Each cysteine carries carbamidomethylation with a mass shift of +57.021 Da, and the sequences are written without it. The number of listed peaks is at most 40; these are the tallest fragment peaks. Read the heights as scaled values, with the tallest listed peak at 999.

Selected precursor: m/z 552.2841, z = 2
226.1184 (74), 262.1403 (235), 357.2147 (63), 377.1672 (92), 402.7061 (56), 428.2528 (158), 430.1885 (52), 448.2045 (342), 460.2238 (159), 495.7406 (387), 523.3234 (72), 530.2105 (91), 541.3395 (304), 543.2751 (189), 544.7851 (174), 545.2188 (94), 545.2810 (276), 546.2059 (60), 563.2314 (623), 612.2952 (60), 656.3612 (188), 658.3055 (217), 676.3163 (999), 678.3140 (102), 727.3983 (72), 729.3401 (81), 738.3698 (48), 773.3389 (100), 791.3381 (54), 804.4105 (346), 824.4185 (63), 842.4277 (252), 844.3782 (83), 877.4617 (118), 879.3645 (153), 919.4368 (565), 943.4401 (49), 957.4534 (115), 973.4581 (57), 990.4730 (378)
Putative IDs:
1) LADKIDADDK (firm, 99%)
Modified residues: none | Molecular formula: C46H78N12O19 | Monoisotopic mass: 1102.5506 Da | Error: +2.7 ppm | Bonds covered: 9 of 9 | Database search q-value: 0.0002 | Precursor neutral mass: 1102.554 Da | Order taken from the database: none
Fragment assignments: y2 (262.1403); DKI internal (357.2147); y3 (377.1672); y7 2+ (402.7061); b4 (428.2528); y4 (448.2045); y8 2+ (460.2238); y9 2+ (495.7406); b5-H2O (523.3234); b5 (541.3395); parent-H2O 2+ (543.2751); y5-H2O (545.2188); y5-NH3 (546.2059); y5 (563.2314); b6 (656.3612); y6-H2O (658.3055); y6 (676.3163); b7 (727.3983); y7 (804.4105); b8-H2O (824.4185); b8 (842.4277); y8 (919.4368); b9 (957.4534); y9 (990.4730)

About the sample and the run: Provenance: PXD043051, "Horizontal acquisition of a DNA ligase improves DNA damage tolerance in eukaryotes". Sample organism: Adineta vaga. Sample conditions: material: whole animal soluble protein extract. The enzyme used for digestion was trypsin. Acquisition was done on timsTOF Pro.